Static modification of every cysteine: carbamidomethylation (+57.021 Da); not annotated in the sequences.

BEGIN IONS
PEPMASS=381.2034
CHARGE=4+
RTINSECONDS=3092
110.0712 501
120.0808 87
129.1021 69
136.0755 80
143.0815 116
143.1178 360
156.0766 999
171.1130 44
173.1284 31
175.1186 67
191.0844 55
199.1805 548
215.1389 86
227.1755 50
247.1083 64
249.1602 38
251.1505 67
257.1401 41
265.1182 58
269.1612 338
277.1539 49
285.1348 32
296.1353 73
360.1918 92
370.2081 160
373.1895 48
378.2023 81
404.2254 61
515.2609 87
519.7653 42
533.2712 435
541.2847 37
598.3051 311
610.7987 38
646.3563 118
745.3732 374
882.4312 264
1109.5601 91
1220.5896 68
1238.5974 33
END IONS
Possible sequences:
  GLLEAGVHFGHQTR, 99%
Molecular formula: C67H104N22O19 | Precursor error: -0.2 ppm | Share of listed intensity explained: 39% | Bonds covered: 10 of 13 | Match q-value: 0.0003 | Measured neutral mass: 1520.784 Da | Order not shown by the fragments: G1-L2, G6-V7, Q12-T13
Ions assigned: 110.07 (H immonium), 120.08 (F immonium), 143.12 (a2), 171.11 (b2), 175.12 (y1), 373.19 (y6++), 404.23 (y3), 519.77 (y9++), 541.28 (y4), 598.31 (y5), 610.80 (y11-H2O++), 745.37 (y6), 882.43 (y7), 1109.56 (y10), 1220.59 (y11-H2O), 1238.60 (y11)

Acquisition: Protein digestion was performed with trypsin. Instrument used: Orbitrap Exploris 480.